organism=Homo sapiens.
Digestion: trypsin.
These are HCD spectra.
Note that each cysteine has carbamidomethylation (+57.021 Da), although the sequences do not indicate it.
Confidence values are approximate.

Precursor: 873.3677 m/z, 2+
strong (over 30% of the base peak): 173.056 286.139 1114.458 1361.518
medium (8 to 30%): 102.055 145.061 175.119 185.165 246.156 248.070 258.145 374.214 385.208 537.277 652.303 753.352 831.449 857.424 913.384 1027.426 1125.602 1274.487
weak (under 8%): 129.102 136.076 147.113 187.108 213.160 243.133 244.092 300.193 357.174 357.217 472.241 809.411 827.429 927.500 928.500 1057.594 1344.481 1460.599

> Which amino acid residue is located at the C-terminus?
R = arginine.

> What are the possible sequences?
[Carbamyl]-ELVSCSNCTDYQAR (confidence 99%)

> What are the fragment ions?
102.055 → imm(E)
136.076 → imm(Y)
145.061 → a1
173.056 → b1
175.119 → y1
185.165 → LV-CO internal
187.108 → VS internal
213.160 → LV internal
246.156 → y2
248.070 → SC internal
258.145 → a2
286.139 → b2
300.193 → LVS internal
357.217 → a3
374.214 → y3
385.208 → b3
472.241 → b4
537.277 → y4
652.303 → y5
753.352 → y6
913.384 → y7
1027.426 → y8
1114.458 → y9
1274.487 → y10
1361.518 → y11
1460.599 → y12

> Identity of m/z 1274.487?
m/z 1274.487 is identified as y10, representing the last 10 residues (CSNCTDYQAR), charge 1+.

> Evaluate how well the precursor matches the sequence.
+3.6 ppm, based on a calculated m/z of 873.3645.